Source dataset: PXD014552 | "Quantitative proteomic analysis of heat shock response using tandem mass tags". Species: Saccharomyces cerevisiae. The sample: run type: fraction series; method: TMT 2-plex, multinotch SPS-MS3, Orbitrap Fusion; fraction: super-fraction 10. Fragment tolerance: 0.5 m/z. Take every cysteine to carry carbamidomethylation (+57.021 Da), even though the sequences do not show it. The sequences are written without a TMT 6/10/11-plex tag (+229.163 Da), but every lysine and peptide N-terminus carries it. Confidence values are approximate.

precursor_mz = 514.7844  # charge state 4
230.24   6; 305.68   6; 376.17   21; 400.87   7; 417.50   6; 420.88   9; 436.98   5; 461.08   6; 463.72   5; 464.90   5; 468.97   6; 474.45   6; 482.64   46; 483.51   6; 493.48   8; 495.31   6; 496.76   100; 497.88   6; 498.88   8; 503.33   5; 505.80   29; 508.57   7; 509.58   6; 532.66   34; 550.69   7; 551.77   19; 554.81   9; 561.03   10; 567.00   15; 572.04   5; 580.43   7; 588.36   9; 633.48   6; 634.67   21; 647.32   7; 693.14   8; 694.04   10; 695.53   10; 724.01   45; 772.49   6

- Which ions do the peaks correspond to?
  376.17 [y(1) +K] | 588.36 [y(9)^2] | 647.32 [b(4)] | 695.53 [b(11)^2] | 724.01 [b(12)^2 +G] | 772.49 [b(13)^2 +P] | 561.03 [b(14)^3 +H] | 495.31 [y(2)-18]

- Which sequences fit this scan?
  LSGCYAPRPSAGPHK, 98%

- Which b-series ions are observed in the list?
  b4, b11, b12, b13 and b14.

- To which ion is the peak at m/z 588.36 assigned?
  m/z 588.36: y(9)^2, the last 9 residues (PRPSAGPHK), charge 2+.